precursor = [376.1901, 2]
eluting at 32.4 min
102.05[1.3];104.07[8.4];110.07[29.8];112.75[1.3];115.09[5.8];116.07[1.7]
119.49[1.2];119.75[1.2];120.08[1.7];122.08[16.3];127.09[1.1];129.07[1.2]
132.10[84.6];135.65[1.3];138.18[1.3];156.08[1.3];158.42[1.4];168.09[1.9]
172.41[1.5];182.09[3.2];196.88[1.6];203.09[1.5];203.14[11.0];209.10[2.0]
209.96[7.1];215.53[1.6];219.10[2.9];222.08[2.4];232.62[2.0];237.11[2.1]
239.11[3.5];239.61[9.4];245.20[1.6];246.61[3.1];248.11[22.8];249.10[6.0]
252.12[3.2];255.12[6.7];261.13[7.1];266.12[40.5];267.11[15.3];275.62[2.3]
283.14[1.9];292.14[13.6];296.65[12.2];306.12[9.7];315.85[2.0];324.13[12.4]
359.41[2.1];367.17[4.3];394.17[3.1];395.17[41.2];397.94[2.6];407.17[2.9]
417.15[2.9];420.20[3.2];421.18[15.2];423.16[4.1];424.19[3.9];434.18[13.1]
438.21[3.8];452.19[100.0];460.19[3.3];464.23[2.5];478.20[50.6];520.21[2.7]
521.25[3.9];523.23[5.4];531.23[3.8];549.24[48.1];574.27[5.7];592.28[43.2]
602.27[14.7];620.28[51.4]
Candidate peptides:
1. GAHEGPAL, 0.85
2. QHPGEAL, 0.10
Chemical formula: C32H50N10O11
Theoretical neutral mass: 750.3661 Da
Precursor mass error: -0.5 ppm
Bonds covered: 6 of 7
Protein match: Exosome complex exonuclease RRP44 (DIS3, Q9Y2L1)
Location: 41-48
Organism: Homo sapiens
Measured neutral mass: 750.366 Da
Order not shown by the fragments: G1-A2
Identified fragments for the leading candidate: 132.10 [y(1)], 203.14 [y(2)], 129.07 [b(2)], 266.12 [b(3)], 395.17 [b(4)], 452.19 [b(5)], 549.24 [b(6)], 620.28 [b(7)], 248.11 [b(3)-H2O], 434.18 [b(5)-H2O], 531.23 [b(6)-H2O], 602.27 [b(7)-H2O], 367.17 [a(4)], 424.19 [a(5)], 521.25 [a(6)], 592.28 [a(7)], 209.10 [internal AH], 239.11 [internal HE-CO], 249.10 [internal HE-H2O], 267.11 [internal HE], 306.12 [internal HEG-H2O], 324.13 [internal HEG], 421.18 [internal HEGP], 102.05 [imm E], 110.07 [imm H]

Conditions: Species sampled: Homo sapiens. The sample: strain: CD4.221 HLA-C*03:03 transfectant; material: B cell line cells; treatment: HIV-1 NL4-3 infection; extract: HLA class I-bound peptides (W6/32 immunoprecipitation). The peptides were analyzed without enzymatic digestion. The instrument was Orbitrap Fusion Lumos.